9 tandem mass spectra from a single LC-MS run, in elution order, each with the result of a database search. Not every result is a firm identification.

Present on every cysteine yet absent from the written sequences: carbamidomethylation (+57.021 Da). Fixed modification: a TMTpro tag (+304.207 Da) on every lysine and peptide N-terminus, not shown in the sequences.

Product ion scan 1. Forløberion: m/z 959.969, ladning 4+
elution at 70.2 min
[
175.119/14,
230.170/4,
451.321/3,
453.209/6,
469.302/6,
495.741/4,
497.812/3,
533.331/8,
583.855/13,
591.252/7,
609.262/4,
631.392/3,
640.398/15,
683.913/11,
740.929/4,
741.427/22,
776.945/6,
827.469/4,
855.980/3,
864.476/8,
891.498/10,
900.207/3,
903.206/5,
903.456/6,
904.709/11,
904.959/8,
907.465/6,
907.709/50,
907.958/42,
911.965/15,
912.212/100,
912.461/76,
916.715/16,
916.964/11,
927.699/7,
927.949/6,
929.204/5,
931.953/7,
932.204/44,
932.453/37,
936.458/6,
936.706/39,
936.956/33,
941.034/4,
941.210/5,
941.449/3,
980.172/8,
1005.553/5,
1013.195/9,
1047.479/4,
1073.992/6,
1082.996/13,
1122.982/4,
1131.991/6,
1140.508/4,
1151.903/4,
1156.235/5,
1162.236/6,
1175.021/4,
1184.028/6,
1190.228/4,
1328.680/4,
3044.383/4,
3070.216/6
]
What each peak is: 451.321 (y1 +K), 864.476 (y5)
First choice: VDLHTSGEHSELVQEENLS(ph)PGTQTPSNDK [0.25] / VDLHTSGEHSELVQEENLSPGTQT(ph)PSNDK [0.20] / something else [0.55]
Localization is not certain.
Measured neutral mass: 3835.847 Da

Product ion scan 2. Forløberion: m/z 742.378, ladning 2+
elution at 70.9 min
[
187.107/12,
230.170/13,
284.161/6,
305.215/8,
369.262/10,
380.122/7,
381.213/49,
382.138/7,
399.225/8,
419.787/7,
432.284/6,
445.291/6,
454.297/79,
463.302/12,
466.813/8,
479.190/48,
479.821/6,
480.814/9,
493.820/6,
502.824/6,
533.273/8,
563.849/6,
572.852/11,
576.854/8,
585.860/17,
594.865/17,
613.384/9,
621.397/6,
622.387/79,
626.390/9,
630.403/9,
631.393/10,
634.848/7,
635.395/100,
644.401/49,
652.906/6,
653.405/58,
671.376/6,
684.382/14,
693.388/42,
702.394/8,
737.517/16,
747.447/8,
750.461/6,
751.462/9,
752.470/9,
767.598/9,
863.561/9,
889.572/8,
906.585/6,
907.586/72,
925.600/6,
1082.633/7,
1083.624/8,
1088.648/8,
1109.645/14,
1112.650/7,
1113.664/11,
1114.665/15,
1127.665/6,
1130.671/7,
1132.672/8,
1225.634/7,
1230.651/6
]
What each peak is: 382.138 (y3 +PS(ph)V), 479.190 (y4 +P), 737.517 (b1 +K), 187.107 (y2-H3PO4), 284.161 (y3-H3PO4), 381.213 (y4-H3PO4), 907.586 (b3-H3PO4), 502.824 (b4-H3PO4^2), 634.848 (b6-H3PO4^2), 693.388 (prec-H3PO4^2), 305.215 (cleaved tag)
First choice: KTS(ph)PPS(ph)V [0.98]
Modifications: phosphorylation on S3 and phosphorylation on S6 | Elemental formula: C47[13C]14H106N10[15N]4O23P2 | Calculated monoisotopic mass: 1482.7382 Da | Measured neutral mass: 1482.741 Da

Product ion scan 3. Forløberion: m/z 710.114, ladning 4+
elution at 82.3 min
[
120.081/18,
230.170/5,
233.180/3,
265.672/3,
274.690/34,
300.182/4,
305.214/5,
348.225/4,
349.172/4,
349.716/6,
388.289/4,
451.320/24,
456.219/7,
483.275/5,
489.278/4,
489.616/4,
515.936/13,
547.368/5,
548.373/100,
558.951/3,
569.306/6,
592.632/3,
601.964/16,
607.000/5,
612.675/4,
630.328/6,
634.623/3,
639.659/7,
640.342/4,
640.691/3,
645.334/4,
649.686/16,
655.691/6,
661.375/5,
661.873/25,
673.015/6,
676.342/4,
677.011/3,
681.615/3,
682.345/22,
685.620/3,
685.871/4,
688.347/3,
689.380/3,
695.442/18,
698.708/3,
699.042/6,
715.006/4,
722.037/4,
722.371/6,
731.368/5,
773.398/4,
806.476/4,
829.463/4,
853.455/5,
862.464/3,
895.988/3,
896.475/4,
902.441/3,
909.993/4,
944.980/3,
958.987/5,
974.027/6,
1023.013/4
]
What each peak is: 451.320 (y1 +K), 548.373 (y2 +P), 274.690 (y2^2), 695.442 (y3 +F), 348.225 (y3^2), 634.623 (b10^3), 715.006 (b12^3 +LQ), 806.476 (y4-NH3), 265.672 (b2-H3PO4^2), 349.172 (b3-H3PO4^2), 456.219 (b5-H3PO4^2), 773.398 (b8-H3PO4^2), 902.441 (b10-H3PO4^2), 958.987 (b11-H3PO4^2), 1023.013 (b12-H3PO4^2), 685.620 (prec-H3PO4^4), 120.081 (imm(F)), 305.214 (cleaved tag), 685.871 (prec-H3PO4^4 13C)
First choice: S(ph)RS(ph)VDKSDEELQFPK [0.98]
Modifications: phosphorylation on S1 and phosphorylation on S3 | Elemental formula: C99[13C]21H198N24[15N]6O43P2 | Calculated monoisotopic mass: 2836.4231 Da | Measured neutral mass: 2836.427 Da

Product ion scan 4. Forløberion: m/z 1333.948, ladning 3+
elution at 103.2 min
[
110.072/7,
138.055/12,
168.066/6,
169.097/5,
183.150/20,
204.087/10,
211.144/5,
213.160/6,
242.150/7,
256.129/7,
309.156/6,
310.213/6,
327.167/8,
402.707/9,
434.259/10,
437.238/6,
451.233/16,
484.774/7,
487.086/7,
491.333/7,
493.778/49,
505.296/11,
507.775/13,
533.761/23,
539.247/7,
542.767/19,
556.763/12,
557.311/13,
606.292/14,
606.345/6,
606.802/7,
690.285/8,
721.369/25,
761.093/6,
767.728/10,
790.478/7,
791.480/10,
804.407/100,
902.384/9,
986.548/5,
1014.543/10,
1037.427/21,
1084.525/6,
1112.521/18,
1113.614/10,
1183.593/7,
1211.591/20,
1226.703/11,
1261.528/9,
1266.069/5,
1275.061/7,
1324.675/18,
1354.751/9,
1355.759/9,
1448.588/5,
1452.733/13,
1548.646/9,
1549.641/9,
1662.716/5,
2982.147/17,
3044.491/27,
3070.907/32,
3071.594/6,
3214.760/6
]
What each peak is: 690.285 (y6), 1037.427 (y9 +PSY), 1261.528 (y11 +SH), 1548.646 (y14 +TAD), 434.259 (b1 +E), 505.296 (b2 +A), 606.345 (b3 +T), 721.369 (b4 +D), 902.384 (b5 +T(ph)), 1112.521 (b7 +PI), 1211.591 (b8 +V), 1324.675 (b9 +I), 1452.733 (b10 +Q), 804.407 (b5-H3PO4), 1014.543 (b7-H3PO4), 1113.614 (b8-H3PO4), 1226.703 (b9-H3PO4), 1354.751 (b10-H3PO4), 1084.525 (a7), 1183.593 (a8), 169.097 (internal PA), 183.150 (internal PI-CO), 211.144 (internal PI), 213.160 (internal IV), 242.150 (internal IQ), 256.129 (internal PAS), 310.213 (internal PIV), 327.167 (internal PASA), 110.072 (imm(H)), 1355.759 (b10-H3PO4 13C), 1549.641 (y14 13C)
First choice: EATDT(ph)PIVIQPASATETTQLTADSHPSYHTDGFN [0.90]
Modifications: phosphorylation on T5 | Elemental formula: C163[13C]7H261N42[15N]2O65P | Calculated monoisotopic mass: 3998.8384 Da | Measured neutral mass: 3998.822 Da

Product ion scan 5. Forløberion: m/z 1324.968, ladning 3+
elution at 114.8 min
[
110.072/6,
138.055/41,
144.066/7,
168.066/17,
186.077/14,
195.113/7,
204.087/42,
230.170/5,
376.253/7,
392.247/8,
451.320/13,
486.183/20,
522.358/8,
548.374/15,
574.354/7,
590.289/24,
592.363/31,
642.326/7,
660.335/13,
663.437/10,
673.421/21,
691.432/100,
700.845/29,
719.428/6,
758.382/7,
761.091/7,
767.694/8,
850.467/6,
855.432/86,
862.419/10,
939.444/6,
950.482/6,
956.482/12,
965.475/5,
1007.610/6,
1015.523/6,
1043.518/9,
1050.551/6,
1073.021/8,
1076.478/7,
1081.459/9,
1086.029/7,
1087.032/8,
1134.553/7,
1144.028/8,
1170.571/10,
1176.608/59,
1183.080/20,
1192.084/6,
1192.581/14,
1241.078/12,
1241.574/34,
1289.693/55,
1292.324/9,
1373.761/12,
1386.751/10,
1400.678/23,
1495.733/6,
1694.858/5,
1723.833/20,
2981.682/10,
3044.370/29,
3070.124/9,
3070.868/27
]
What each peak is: 451.320 (y1 +K), 522.358 (y2 +A), 1007.610 (y7), 1373.761 (y11), 376.253 (b1 +A), 719.428 (b4 +LET), 850.467 (b5 +M), 1050.551 (b7 +AE), 1495.733 (b11), 950.482 (b15-H3PO4^2), 691.432 (a4), 1292.324 (prec-H3PO4^3), 110.072 (imm(H))
First choice: ALETMAEQTTDVVHS(ph)PSTDTTPGPDTEAALAK [0.80] / something else [0.20]
Measured neutral mass: 3971.882 Da

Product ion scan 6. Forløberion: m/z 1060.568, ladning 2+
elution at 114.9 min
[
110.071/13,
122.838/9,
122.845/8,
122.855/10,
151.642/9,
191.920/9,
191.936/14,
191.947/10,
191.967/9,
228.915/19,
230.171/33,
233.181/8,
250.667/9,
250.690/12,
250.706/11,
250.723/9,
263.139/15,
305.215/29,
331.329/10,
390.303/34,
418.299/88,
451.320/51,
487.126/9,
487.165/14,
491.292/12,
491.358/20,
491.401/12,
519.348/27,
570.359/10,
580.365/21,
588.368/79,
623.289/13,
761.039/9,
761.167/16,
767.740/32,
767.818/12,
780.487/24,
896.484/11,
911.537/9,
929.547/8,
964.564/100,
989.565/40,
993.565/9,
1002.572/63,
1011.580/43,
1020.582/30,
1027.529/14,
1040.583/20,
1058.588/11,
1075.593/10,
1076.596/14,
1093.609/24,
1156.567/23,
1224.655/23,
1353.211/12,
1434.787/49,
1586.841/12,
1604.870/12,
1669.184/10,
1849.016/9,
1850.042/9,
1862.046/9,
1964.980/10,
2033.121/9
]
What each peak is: 451.320 (y1 +K), 580.365 (y2 +E), 780.487 (y4 +SI), 964.564 (y6 +PS), 1093.609 (y7 +E), 1224.655 (y8 +M), 1434.787 (y10 +PL), 418.299 (b1 +I), 519.348 (b2 +T), 896.484 (b5 +S(ph)PL), 1027.529 (b6 +M), 1156.567 (b7 +E), 1075.593 (y7-H2O), 1604.870 (y12-H3PO4), 588.368 (b3-H3PO4), 929.547 (b6-H3PO4), 1058.588 (b7-H3PO4), 390.303 (a1), 491.358 (a2), 1011.580 (prec-H3PO4^2), 305.215 (cleaved tag)
First choice: ITS(ph)PLMEPSSIEK [0.99]
Modifications: phosphorylation on S3 | Elemental formula: C78[13C]14H157N16[15N]4O31PS | Calculated monoisotopic mass: 2119.1133 Da | Measured neutral mass: 2119.121 Da

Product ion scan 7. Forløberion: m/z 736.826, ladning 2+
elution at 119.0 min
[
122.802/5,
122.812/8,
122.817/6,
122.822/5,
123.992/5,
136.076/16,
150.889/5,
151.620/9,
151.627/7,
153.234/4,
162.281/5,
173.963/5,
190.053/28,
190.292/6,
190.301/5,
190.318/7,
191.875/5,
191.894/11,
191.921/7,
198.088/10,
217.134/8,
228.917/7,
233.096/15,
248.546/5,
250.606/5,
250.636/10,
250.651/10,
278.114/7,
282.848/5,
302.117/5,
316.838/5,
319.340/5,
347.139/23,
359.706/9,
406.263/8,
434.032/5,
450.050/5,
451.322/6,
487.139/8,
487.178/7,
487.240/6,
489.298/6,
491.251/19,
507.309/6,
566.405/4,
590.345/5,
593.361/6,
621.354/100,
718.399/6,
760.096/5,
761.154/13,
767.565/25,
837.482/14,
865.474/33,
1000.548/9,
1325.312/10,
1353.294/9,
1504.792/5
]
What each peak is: 406.263 (b1 +T), 507.309 (b2 +T), 621.354 (b3 +N), 718.399 (b4 +P), 865.474 (b5 +F), 233.096 (y2-H3PO4), 347.139 (y3-H3PO4), 489.298 (b2-H2O), 593.361 (a3), 837.482 (a5), 136.076 (imm(Y))
First choice: TTNPFYNT(ph)M [0.95]
Modifications: phosphorylation on T8 | Elemental formula: C56[13C]7H95N12[15N]2O22PS | Calculated monoisotopic mass: 1471.6379 Da | Measured neutral mass: 1471.637 Da

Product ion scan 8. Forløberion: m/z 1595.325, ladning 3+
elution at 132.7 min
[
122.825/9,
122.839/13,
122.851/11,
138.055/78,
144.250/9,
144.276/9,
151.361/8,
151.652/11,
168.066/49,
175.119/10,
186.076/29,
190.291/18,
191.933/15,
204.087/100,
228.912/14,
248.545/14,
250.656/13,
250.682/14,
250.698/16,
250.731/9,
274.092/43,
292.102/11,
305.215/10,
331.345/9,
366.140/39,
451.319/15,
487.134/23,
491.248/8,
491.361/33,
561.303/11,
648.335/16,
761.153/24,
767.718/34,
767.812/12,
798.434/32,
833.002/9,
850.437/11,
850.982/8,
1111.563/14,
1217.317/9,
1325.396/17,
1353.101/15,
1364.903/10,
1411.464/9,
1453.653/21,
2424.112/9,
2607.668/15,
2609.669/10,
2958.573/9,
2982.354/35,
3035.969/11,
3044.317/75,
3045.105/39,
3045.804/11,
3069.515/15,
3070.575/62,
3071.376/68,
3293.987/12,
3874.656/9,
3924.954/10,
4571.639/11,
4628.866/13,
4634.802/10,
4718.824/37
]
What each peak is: 175.119 (y1 +R), 561.303 (y5), 648.335 (y6 +S), 850.437 (y8 +TT), 1453.653 (y13), 798.434 (b4), 1111.563 (b7 +PTD), 305.215 (cleaved tag)
First choice: TQTYPTDWS(ph)DDESNNPFSSTDANGDSNPFDEDTTSGTEVR [0.25] / TQTYPTDWSDDESNNPFSSTDANGDS(ph)NPFDEDTTSGTEVR [0.10] / TQTYPTDWSDDES(ph)NNPFSSTDANGDSNPFDEDTTSGTEVR [0.05] / TQTYPTDWSDDESNNPFS(ph)STDANGDSNPFDEDTTSGTEVR [0.05] / something else [0.55]
Localization is not certain.
Measured neutral mass: 4782.953 Da

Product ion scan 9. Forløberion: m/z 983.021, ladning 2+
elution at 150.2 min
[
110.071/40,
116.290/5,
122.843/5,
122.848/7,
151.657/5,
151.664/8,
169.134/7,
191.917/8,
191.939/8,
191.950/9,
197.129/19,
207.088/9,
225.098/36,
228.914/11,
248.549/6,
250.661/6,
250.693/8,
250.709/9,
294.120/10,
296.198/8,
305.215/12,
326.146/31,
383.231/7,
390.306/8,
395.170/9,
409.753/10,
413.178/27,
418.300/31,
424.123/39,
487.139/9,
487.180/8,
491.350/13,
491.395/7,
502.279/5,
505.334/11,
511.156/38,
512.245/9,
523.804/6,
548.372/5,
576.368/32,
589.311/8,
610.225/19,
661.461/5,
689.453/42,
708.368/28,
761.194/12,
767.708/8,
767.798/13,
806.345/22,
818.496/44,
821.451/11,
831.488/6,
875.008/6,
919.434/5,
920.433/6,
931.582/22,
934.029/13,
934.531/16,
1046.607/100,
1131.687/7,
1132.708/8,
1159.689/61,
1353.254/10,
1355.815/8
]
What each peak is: 424.123 (y3 +HS(ph)T), 511.156 (y4 +S), 610.225 (y5 +V), 806.345 (y7 +PV), 919.434 (y8 +I), 418.300 (b1 +L), 505.334 (b2 +S), 576.368 (b3 +A), 689.453 (b4 +I), 818.496 (b5 +E), 931.582 (b6 +I), 1046.607 (b7 +D), 1159.689 (b8 +I), 1355.815 (b10 +PV), 326.146 (y3-H3PO4), 413.178 (y4-H3PO4), 512.245 (y5-H3PO4), 708.368 (y7-H3PO4), 821.451 (y8-H3PO4), 390.306 (a1), 548.372 (a3), 661.461 (a4), 934.029 (prec-H3PO4^2), 169.134 (internal PV-CO), 197.129 (internal PV), 207.088 (internal SH-H2O), 225.098 (internal SH), 296.198 (internal PVV), 383.231 (internal PVVS), 110.071 (imm(H)), 305.215 (cleaved tag), 920.433 (y8 13C), 934.531 (prec-H3PO4^2 13C)
First choice: LSAIEIDIPVVSHS(ph)T [0.85] / LSAIEIDIPVVSHST(ph) [0.10]
Localization is not certain.
Modifications: phosphorylation on S14 | Elemental formula: C78[13C]7H143N18[15N]2O30P | Calculated monoisotopic mass: 1964.0192 Da | Measured neutral mass: 1964.027 Da

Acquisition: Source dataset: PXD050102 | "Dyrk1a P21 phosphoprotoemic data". Organism of origin: Mus musculus. The study characterises knock-in mice carrying a human autism-linked Dyrk1a frameshift mutation (I48K) and tests whether early chronic lithium treatment rescues their phenotypes. Whole-brain phospho-proteomes were compared between wild-type and mutant mice, vehicle- or lithium-treated, at postnatal day 21. Only two fraction runs are deposited, so each run likely holds several conditions. Sample details: material: whole brain; time: postnatal day 21; extract: phosphopeptide immunoaffinity enrichment. The digesting enzyme was trypsin. Acquired on Orbitrap Fusion with HCD.